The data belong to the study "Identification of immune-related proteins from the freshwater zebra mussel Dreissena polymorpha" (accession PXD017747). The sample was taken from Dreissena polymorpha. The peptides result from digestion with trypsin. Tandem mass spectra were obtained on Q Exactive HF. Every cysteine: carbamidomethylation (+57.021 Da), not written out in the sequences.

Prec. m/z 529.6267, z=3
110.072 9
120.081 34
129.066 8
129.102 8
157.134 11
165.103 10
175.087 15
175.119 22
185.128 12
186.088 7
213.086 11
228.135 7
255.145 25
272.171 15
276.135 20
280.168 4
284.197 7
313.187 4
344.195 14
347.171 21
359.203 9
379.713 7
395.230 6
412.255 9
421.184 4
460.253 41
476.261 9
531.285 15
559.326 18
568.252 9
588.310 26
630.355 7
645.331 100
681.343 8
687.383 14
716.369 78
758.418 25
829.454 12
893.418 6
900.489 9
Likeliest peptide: FQALVQALAGGATSPR, probability 0.99
Formula: C70H115N21O21
Precursor mass error: +0.4 ppm
Intensity explained: 81%
Bond coverage: 13 of 15
Fragment matches:
mz,ion
175.119,y1
272.171,y2
359.203,y3
531.285,y5
588.310,y6
645.331,y7
716.369,y8
829.454,y9
900.489,y10
276.135,b2
347.171,b3
460.253,b4
559.326,b5
687.383,b6
758.418,b7
255.145,y2-17
129.066,internal AG
157.134,internal AL-28
185.128,internal AL
186.088,internal AGG
228.135,internal VQ
284.197,internal ALV
313.187,internal QAL
412.255,internal QALV
120.081,F immonium